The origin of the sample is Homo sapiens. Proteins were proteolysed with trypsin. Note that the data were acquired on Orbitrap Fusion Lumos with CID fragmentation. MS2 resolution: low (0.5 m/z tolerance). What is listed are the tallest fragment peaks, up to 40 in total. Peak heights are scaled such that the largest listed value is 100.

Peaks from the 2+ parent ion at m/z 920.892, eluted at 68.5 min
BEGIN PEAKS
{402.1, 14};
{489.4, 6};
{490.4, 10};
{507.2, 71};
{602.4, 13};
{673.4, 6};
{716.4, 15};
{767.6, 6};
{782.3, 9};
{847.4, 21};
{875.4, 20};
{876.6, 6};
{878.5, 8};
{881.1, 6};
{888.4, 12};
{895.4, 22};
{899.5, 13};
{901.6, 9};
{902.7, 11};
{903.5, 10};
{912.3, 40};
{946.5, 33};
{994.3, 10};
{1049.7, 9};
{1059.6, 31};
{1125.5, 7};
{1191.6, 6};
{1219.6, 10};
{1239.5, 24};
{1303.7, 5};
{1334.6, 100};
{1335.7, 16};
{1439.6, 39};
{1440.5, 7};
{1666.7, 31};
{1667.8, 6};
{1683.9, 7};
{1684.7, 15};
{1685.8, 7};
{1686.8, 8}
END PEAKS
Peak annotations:
- 507.2: y4
- 782.3: y6 +C[+57.0215]D
- 895.4: y7 +L
- 994.3: y8 +V
- 1125.5: y9 +M
- 1239.5: y10 +N
- 1439.6: y12 +AE
- 402.1: b2 +[+229.1629]-GD
- 602.4: b4 +AE
- 716.4: b5 +N
- 847.4: b6 +M
- 946.5: b7 +V
- 1059.6: b8 +L
- 1219.6: b9 +C[+57.0215]
- 1334.6: b10 +D
- 1666.7: b13 +GC[+57.0215]D
- 1191.6: a9
- 912.3: prec-H2O 2+
- 1335.7: b10 isotope
- 1440.5: y12 isotope
- 1667.8: b13 isotope
Candidate peptides:
1. [+229.1629]-GDAENMVLC[+57.0215]DGC[+57.0215]DR (99%)
PTMs: a TMT 6/10/11-plex tag on the N-terminus, carbamidomethylation on C9 and carbamidomethylation on C12
Calculated monoisotopic mass: 1839.7753 Da
Matched intensity: 75%
Protein match: Bromodomain adjacent to zinc finger domain protein 1A (BAZ1A, Q9NRL2)
Protein's organism: Homo sapiens
Neutral mass: 1839.769 Da